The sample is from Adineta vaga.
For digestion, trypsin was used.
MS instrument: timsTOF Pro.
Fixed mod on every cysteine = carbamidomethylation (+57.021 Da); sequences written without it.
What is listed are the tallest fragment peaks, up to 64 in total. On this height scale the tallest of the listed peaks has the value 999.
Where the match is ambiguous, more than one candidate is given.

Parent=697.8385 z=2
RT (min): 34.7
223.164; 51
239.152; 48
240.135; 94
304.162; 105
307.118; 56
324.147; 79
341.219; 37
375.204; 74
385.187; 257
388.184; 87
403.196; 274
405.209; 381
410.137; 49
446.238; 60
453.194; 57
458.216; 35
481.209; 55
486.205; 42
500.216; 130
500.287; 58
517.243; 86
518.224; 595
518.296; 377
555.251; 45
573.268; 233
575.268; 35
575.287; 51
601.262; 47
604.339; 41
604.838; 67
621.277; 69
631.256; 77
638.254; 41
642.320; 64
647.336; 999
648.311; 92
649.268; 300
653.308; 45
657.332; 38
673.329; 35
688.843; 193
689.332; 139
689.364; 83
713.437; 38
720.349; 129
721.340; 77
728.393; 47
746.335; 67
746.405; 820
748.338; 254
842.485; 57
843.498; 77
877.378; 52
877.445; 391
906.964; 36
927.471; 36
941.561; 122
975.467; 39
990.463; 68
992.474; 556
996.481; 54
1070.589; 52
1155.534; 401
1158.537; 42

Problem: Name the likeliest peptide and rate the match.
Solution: [-17.0265]-QKYDMVELTER - almost certain, 99%

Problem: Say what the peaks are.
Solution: 304.16 [y2] | 405.21 [y3] | 518.30 [y4] | 647.34 [y5] | 746.41 [y6] | 877.45 [y7] | 992.47 [y8] | 1155.53 [y9] | 642.32 [y10^2] | 240.14 [b2] | 403.20 [b3] | 518.22 [b4] | 649.27 [b5] | 748.34 [b6] | 877.38 [b7] | 990.46 [b8] | 388.18 [y3-NH3] | 500.29 [y4-H2O] | 728.39 [y6-H2O] | 385.19 [b3-H2O] | 500.22 [b4-H2O] | 631.26 [b5-H2O] | 375.20 [a3] | 410.14 [int(YDM)]